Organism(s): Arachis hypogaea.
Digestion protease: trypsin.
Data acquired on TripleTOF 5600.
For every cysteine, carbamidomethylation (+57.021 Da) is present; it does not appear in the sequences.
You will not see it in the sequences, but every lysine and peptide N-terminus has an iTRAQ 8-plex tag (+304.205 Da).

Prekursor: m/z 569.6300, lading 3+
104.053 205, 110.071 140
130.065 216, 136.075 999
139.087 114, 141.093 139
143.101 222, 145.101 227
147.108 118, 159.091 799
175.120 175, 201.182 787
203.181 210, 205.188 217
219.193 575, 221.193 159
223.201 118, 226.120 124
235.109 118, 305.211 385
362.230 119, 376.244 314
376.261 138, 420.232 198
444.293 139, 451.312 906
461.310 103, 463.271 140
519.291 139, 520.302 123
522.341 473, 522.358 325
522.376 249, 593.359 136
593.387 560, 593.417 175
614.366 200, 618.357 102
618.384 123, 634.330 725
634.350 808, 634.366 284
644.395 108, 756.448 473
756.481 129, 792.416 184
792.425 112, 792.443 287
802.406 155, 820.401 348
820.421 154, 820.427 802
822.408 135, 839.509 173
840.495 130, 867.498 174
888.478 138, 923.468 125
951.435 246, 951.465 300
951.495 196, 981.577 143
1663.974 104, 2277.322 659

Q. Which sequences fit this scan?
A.
1. ASGNWMYAAK (confident, 99%)

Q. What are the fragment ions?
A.
m/z 451.312: y1 +K
m/z 522.358: y2 +A
m/z 593.387: y3 +A
m/z 756.448: y4 +Y
m/z 376.244: b1 +A
m/z 520.302: b3 +SG
m/z 634.350: b4 +N
m/z 820.427: b5 +W
m/z 951.465: b6 +M
m/z 802.406: b5-H2O
m/z 792.425: a5
m/z 923.468: a6
m/z 104.053: imm. M
m/z 136.075: imm. Y
m/z 159.091: imm. W
m/z 305.211: tag ion

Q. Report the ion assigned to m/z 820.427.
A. At m/z 820.427: b5, corresponding to the first 5 residues (ASGNW), charge 1+.